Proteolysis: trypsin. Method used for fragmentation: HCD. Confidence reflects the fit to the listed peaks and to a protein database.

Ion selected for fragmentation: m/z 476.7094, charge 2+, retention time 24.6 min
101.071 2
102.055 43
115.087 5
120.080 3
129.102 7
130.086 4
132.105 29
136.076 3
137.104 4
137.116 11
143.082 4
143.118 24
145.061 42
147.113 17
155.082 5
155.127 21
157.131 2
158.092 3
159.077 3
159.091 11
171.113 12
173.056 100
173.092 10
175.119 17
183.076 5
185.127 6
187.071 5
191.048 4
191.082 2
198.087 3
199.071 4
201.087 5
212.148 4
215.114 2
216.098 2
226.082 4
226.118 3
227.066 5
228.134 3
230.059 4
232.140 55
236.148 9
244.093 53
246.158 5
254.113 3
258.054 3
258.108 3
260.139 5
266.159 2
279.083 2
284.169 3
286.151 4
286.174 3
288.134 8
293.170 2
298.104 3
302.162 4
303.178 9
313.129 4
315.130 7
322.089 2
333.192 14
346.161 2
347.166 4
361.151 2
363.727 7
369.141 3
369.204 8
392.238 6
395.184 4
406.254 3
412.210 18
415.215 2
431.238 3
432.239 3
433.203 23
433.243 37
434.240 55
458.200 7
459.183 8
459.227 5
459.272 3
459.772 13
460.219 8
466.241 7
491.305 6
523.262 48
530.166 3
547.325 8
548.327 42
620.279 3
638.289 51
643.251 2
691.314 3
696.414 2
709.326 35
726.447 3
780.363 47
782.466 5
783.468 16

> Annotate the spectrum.
175.119 -> y1 +R | 303.178 -> y2 +Q | 466.241 -> y3 +Y | 523.262 -> y4 +G | 638.289 -> y5 +D | 709.326 -> y6 +A | 780.363 -> y7 +A | 173.056 -> b1 +(+43.01)-E | 244.093 -> b2 +A | 315.130 -> b3 +A | 158.092 -> y1-NH3 | 286.151 -> y2-NH3 | 620.279 -> y5-H2O | 691.314 -> y6-H2O | 346.161 -> y6-H2O(2+) | 226.082 -> b2-H2O | 145.061 -> a1 | 216.098 -> a2 | 258.108 -> int. AAD | 101.071 -> imm. Q | 102.055 -> imm. E | 136.076 -> imm. Y

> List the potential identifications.
1) (+43.01)-EAADGYQR (0.99)

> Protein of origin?
Stress-induced-phosphoprotein 1 (STIP1, P31948), residues 463 to 470.

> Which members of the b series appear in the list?
b1, b2 and b3.

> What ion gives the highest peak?
The peak at m/z 173.056 is b1: the first residue (E), charge 1+.